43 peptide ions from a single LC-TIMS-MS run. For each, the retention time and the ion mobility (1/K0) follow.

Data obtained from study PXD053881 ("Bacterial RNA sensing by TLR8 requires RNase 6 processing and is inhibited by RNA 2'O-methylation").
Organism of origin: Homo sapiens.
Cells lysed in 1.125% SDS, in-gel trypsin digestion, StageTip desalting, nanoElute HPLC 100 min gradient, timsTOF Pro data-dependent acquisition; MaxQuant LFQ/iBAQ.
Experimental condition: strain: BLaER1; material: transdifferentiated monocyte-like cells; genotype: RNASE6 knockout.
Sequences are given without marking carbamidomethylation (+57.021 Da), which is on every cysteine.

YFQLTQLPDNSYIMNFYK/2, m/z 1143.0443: 87.9 min, 1/K0 1.235
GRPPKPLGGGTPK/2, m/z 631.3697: 6.5 min, 1/K0 0.943
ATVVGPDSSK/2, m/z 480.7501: 8.1 min, 1/K0 0.791
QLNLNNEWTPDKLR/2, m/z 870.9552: 56.4 min, 1/K0 1.081
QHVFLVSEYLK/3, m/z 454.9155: 60.4 min, 1/K0 0.782
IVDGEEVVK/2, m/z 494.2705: 18.9 min, 1/K0 0.826
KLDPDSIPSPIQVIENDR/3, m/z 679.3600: 76.1 min, 1/K0 0.851
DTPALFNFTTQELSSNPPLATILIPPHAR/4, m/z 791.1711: 92.5 min, 1/K0 1.009
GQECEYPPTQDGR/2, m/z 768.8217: 13.2 min, 1/K0 0.963
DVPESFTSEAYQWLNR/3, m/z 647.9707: 86.1 min, 1/K0 0.869
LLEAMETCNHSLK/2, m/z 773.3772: 32.4 min, 1/K0 1.087
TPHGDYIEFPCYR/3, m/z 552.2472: 50.8 min, 1/K0 0.801
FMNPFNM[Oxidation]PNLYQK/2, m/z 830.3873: 70.0 min, 1/K0 1.051
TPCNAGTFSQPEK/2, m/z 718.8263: 15.8 min, 1/K0 0.979
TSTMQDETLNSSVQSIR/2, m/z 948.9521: 44.1 min, 1/K0 1.100
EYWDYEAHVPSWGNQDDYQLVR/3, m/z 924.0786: 76.9 min, 1/K0 0.948
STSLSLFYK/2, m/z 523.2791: 54.8 min, 1/K0 0.835
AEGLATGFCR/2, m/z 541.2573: 29.7 min, 1/K0 0.855
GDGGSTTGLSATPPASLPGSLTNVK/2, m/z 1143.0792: 66.8 min, 1/K0 1.223
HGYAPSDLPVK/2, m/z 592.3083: 25.3 min, 1/K0 0.912
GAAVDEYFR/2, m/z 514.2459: 37.1 min, 1/K0 0.845
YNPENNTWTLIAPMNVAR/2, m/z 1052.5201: 79.4 min, 1/K0 1.179
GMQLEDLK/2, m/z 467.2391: 33.8 min, 1/K0 0.816
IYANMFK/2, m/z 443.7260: 36.6 min, 1/K0 0.786
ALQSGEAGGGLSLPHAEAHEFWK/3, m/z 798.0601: 60.5 min, 1/K0 1.010
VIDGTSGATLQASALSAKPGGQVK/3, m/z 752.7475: 44.3 min, 1/K0 0.996
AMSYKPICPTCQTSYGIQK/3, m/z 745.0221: 41.8 min, 1/K0 0.882
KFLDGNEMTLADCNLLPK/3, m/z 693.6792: 73.6 min, 1/K0 0.850
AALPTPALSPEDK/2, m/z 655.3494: 45.0 min, 1/K0 0.932
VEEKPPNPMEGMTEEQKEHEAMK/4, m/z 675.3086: 32.2 min, 1/K0 0.935
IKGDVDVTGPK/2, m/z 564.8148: 10.6 min, 1/K0 0.906
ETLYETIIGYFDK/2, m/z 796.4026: 92.8 min, 1/K0 1.049
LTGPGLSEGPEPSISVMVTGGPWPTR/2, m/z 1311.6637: 84.4 min, 1/K0 1.307
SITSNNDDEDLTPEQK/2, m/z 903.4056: 24.6 min, 1/K0 1.069
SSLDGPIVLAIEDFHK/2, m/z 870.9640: 84.3 min, 1/K0 1.171
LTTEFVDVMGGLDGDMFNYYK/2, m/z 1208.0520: 90.4 min, 1/K0 1.291
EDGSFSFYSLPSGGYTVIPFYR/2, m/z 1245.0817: 90.1 min, 1/K0 1.281
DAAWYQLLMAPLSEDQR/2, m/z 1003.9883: 93.1 min, 1/K0 1.163
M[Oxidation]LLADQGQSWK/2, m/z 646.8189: 35.9 min, 1/K0 0.933
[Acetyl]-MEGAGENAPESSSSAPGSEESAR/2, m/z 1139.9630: 33.2 min, 1/K0 1.240
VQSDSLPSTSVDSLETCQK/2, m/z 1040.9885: 47.4 min, 1/K0 1.160
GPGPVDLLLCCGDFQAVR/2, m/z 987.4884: 84.4 min, 1/K0 1.144
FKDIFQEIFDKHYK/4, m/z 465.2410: 69.9 min, 1/K0 0.746